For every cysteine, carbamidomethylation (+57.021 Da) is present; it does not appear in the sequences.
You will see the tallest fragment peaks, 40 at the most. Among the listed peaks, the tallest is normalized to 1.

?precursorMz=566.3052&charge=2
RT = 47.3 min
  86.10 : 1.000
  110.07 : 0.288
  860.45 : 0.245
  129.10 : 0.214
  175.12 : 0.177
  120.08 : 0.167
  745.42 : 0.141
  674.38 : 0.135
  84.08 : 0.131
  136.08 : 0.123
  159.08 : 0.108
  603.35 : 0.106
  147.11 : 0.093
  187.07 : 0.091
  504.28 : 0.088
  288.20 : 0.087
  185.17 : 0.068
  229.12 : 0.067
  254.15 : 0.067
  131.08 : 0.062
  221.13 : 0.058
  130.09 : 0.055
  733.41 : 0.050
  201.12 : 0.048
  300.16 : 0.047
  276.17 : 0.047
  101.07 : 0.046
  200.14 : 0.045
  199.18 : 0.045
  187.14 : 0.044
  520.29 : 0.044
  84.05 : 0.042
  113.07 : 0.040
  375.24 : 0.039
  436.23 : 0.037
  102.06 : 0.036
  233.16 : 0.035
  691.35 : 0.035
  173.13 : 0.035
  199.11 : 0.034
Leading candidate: GTIDAAVESIR
Confidence in the match: 0.99
Alternatives: none
Calculated mass: 1130.5932 Da
Precursor mass error: +2.4 ppm
Backbone bonds with an ion: 9 of 10
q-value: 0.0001
Protein match: Sigma-54 dependent DNA-binding reponse regulator Nla6 (nla6, Q1D552)
Protein's organism: Myxococcus xanthus
Residues the ladder does not order: G1-T2
Labelled peaks: 84.05 [Imm-E-H2O] | 86.10 [Imm-L/I] | 102.06 [Imm-E] | 131.08 [a2] | 159.08 [b2] | 173.13 [int. SI-CO] | 175.12 [y1] | 187.07 [int. DA] | 201.12 [int. SI] | 229.12 [int. ID] | 254.15 [b3-H2O] | 288.20 [y2] | 300.16 [int. IDA] | 375.24 [y3] | 504.28 [y4] | 603.35 [y5] | 674.38 [y6] | 745.42 [y7] | 860.45 [y8]

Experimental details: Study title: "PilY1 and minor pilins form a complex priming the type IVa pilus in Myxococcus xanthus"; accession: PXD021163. The sample was obtained from Myxococcus xanthus DK 1622. Experimental condition: strain: DK1622 derivative. Proteolysis: trypsin. The instrument was Q Exactive.